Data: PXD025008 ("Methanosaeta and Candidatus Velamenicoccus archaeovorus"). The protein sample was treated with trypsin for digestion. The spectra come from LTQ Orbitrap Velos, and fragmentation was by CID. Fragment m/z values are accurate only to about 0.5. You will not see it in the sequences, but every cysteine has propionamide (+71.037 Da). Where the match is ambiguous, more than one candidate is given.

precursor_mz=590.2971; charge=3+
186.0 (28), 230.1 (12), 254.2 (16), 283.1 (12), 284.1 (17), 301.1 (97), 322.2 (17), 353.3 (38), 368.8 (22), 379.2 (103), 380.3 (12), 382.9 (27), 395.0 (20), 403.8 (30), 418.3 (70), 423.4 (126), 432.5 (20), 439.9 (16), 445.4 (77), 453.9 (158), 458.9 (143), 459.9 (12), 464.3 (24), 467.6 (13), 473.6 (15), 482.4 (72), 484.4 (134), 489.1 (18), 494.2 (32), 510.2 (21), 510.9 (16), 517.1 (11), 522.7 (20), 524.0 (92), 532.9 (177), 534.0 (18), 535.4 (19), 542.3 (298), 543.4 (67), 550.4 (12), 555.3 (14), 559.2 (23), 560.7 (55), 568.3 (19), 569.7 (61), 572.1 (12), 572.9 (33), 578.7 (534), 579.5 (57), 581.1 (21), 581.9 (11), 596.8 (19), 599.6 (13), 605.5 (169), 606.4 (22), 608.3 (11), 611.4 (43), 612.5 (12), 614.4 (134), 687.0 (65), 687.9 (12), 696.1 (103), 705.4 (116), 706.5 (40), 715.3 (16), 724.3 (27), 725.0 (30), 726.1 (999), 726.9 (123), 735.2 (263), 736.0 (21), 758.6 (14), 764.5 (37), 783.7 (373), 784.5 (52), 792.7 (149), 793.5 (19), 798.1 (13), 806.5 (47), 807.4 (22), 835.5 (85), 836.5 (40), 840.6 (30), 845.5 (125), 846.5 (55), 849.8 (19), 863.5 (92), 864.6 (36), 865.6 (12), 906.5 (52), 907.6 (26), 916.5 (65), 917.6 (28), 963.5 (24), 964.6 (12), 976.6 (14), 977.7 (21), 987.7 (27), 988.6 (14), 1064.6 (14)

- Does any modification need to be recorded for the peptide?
  The answer is no.

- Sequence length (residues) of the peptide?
  Length: 16 residues.

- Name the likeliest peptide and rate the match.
  ANDPRPIAAGTYYGFR
Match probability: 99%
Competing matches: none

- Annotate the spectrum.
  186.0,b2
301.1,b3
379.2,y3
380.3,y3 iso1
382.9,b7++
403.8,y6++
418.3,b8++
453.9,b9++
458.9,y8-H2O++
482.4,b10++
524.0,b11-H2O++
532.9,b11++
542.3,y4
543.4,y4 iso1
605.5,b12-H2O++
614.4,b12++
696.1,b13++
705.4,y5
706.5,y5 iso1
724.3,b14++
726.1,y13-H2O++
735.2,y13++
764.5,b7
783.7,y14-H2O++
792.7,y14++
806.5,y6
807.4,y6 iso1
835.5,b8
836.5,b8 iso1
845.5,y7-H2O
863.5,y7
864.6,y7 iso1
906.5,b9
907.6,b9 iso1
916.5,y8-H2O
917.6,y8-H2O iso1
963.5,b10
964.6,b10 iso1